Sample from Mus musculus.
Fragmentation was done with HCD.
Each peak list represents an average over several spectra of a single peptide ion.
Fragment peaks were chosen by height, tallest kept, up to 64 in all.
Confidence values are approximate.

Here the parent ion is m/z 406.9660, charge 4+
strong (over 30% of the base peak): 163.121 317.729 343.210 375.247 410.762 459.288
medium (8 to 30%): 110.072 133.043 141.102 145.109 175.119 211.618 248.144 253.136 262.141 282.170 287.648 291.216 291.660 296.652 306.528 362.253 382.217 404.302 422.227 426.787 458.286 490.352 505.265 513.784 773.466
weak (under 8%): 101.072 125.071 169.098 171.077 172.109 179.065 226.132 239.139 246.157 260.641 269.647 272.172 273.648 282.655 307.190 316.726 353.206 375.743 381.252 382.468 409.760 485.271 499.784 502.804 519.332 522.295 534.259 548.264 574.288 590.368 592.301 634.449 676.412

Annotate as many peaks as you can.
291.216 y1 +K[iTRAQ4plex]; 362.253 y2 +A; 634.449 y3 +K[iTRAQ4plex]; 317.729 y3^2; 375.247 y4^2 +D; 410.762 y5^2 +A; 459.288 y6^2 +P; 306.528 y6^3; 502.804 y7^2 +S; 282.170 b1 +[iTRAQ4plex]-H; 353.206 b2 +A; 422.227 b3-H3PO4; 211.618 b3-H3PO4^2; 262.141 b4-H3PO4^2; 382.468 prec-H3PO4^4; 141.102 internal-PA-CO; 169.098 internal-PA; 110.072 Imm-H; 145.109 cleaved tag; 375.743 y4^2 M+1

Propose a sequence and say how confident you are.
[iTRAQ4plex]-HAS[Phospho]TSPADK[iTRAQ4plex]AK[iTRAQ4plex]
Assignment confidence: 0.85
Alternatives: [iTRAQ4plex]-HAST[Phospho]SPADK[iTRAQ4plex]AK[iTRAQ4plex] - 0.05